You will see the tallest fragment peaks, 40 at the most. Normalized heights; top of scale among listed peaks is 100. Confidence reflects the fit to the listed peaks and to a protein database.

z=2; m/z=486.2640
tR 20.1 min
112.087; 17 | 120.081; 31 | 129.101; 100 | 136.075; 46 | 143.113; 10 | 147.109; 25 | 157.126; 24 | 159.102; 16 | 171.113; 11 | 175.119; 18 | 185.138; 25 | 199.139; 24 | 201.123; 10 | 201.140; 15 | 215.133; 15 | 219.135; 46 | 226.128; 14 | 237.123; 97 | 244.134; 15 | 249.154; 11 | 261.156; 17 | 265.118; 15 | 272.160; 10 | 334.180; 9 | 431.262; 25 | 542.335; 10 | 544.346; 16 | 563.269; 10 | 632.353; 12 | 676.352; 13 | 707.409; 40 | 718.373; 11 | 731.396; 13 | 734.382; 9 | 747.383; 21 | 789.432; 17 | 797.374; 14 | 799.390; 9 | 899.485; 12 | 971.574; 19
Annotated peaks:
129.101 y1-H2O
136.075 imm Y
237.123 a2
261.156 y2
265.118 b2
431.262 y4
544.346 y5
707.409 y6
Best match: TYYIGLNK
How sure: 98%
Mods: none; Formula: C46H70N10O13; Calculated monoisotopic mass: 970.5124 Da; Precursor mass error: +1.1 ppm; Bond coverage: 4 of 7; Measured neutral mass: 970.513 Da; Order not fixed by the main ion series: T1-Y2, G5-L6, N7-K8

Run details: Proteolysis: trypsin.